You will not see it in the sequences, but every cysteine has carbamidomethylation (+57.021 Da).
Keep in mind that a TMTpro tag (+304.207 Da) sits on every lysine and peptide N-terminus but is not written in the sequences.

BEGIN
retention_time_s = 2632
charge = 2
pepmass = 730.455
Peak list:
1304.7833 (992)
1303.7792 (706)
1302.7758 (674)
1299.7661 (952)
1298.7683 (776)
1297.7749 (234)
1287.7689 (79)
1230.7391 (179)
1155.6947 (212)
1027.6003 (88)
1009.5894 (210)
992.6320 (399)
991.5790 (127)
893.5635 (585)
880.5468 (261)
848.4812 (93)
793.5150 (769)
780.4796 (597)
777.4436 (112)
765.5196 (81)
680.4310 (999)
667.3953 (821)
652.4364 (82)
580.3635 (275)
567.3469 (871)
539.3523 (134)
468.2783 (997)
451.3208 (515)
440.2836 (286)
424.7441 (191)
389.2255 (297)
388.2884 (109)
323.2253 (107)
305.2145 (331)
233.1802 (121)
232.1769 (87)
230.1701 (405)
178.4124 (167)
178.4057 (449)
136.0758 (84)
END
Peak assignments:
y1	451.3208
y2	580.3635
y3	667.3953
y4	780.4796
y5	893.5635
y6	992.6320
b1	468.2783
b2	567.3469
b3	680.4310
b4	793.5150
b5	880.5468
b6	1009.5894
b6-H2O	991.5790
a1	440.2836
a2	539.3523
a3	652.4364
a4	765.5196
Imm-Y	136.0758
tag ion	305.2145
Matches: {"YVLISEK": 0.55, "YLVISEK": 0.20, "another sequence or form": 0.25}
The peaks leave doubt about the order of one residue pair.
Measured neutral mass: 1458.895 Da

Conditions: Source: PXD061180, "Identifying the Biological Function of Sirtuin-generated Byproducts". The sample comes from Homo sapiens. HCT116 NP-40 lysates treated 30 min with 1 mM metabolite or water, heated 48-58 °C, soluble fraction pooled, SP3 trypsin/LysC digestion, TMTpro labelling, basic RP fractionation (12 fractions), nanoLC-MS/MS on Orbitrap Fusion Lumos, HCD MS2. Sample details: strain: HCT116; material: cell lysate; extract: soluble fraction after 48-58 °C heat gradient; multiplexed treatments: water control, O-acetyl-ADP-ribose, ADP-ribose, nicotinamide, NAD, AMP (1 mM each). Proteins were proteolysed with trypsin. Acquired on Orbitrap Fusion Lumos with HCD.